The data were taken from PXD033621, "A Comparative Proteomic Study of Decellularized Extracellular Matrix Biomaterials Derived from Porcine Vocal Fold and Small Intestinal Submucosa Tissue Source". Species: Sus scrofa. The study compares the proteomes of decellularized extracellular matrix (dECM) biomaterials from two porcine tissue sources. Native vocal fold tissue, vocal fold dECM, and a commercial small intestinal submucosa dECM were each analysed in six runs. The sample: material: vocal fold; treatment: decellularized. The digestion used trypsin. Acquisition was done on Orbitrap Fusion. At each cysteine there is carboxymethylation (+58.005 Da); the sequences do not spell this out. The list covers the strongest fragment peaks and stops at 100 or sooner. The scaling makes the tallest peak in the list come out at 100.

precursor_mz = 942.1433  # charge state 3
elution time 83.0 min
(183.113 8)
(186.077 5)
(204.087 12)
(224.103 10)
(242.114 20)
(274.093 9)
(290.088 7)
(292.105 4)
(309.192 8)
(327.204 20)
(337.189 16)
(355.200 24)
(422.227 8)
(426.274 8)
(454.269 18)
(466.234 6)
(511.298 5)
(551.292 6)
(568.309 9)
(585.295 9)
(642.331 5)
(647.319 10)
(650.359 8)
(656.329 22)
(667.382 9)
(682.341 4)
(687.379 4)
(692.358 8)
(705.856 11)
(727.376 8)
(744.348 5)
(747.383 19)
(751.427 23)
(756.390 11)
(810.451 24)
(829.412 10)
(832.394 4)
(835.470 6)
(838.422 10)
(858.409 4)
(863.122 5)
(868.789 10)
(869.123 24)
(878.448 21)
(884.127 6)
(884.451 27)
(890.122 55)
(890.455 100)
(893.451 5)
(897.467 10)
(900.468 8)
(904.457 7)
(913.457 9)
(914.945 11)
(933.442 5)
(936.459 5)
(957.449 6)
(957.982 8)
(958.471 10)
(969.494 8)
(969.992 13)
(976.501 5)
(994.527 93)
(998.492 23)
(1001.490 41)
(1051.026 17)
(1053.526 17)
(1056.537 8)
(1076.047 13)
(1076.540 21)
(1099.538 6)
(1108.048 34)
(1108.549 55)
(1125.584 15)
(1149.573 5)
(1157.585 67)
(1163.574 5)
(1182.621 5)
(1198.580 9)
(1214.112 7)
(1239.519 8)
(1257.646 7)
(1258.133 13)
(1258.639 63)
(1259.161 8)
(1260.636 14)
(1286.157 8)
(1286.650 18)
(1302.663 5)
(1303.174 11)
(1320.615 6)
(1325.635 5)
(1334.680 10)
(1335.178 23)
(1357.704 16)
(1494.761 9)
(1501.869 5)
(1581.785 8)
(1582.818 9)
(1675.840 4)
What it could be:
1. GVPGSIVNVSSM(ox)VSHVTYPGLAAYSSTK: 99%
Monoisotopic mass: 2823.4113 Da
Precursor error: -1.1 ppm
Share of listed intensity explained: 60%
Bonds covered: 20 of 27
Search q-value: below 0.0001
Source protein: Carbonyl reductase [NADPH] 2 (CBR2, Q29529)
Neutral mass: 2823.408 Da
Order not shown by the fragments: G1-V2, S11-V13, G20-L21, S25-K28
Peaks accounted for: 224.10: int PGS-18 | 242.11: int PGS | 327.20: int IVN | 355.20: int PGSI | 422.23: y4 | 426.27: int IVNV | 454.27: int PGSIV | 511.30: b6 | 568.31: int PGSIVN | 585.30: y5 | 656.33: y6 | 727.38: y7 | 890.12: y26^3 | 890.46: y26^3 isotope | 897.47: y9 | 936.46: precursor-17^3 | 957.98: y18^2 | 969.49: y19-64^2 | 969.99: y19-64^2 isotope | 976.50: y10-18 | 994.53: y10 | 1001.49: y19^2 | 1051.03: y20^2 | 1076.05: b22-18^2 | 1076.54: b22-17^2 | 1099.54: y21-17^2 | 1108.05: y21^2 | 1108.55: y21^2 isotope | 1157.59: y11 | 1214.11: y23^2 | 1257.65: y24^2 | 1258.64: y12 | 1286.16: y25^2 | 1286.65: y25^2 isotope | 1334.68: y26^2 | 1335.18: y26^2 isotope | 1357.70: y13 | 1494.76: y14 | 1581.79: y15